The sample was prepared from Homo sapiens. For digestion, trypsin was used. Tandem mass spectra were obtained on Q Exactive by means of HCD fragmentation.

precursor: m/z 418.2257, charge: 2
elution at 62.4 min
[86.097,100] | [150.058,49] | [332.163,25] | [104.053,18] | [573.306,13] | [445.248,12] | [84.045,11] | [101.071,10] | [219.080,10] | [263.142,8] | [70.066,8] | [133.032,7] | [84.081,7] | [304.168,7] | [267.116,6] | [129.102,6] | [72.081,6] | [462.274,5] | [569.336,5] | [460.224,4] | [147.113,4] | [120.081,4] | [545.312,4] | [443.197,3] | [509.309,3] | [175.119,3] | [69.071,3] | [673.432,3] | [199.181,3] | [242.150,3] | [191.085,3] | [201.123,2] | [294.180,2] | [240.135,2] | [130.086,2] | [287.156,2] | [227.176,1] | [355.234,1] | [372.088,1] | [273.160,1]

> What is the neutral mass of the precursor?
834.437 Da, where the mass equals 2 times (m/z − 1.00728).

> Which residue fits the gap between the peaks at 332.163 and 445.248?
The separation is 113.085, consistent with leucine or isoleucine (L/I) at residue mass 113.084.

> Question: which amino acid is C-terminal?
That is methionine (M).

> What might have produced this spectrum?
{"M(ox)AILQIM": "secure, 98%"}

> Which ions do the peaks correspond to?
150.058 y1 | 263.142 y2 | 219.080 b2 | 332.163 b3 | 445.248 b4 | 573.306 b5 | 509.309 b5-64 | 191.085 a2 | 304.168 a3 | 545.312 a5 | 199.181 internal-IL-28 | 227.176 internal-IL | 242.150 internal-LQ | 355.234 internal-ILQ | 84.045 Q-17 immonium | 86.097 L/I immonium | 101.071 Q immonium | 104.053 M immonium

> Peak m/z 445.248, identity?
m/z 445.248 is assigned as b4, that is, the first 4 residues (MAIL), charge 1+.

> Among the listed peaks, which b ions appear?
b2, b3, b4 and b5.

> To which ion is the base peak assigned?
Ion L/I immonium is the peak at m/z 86.097: the immonium ion of leucine or isoleucine.

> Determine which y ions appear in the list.
y1 and y2.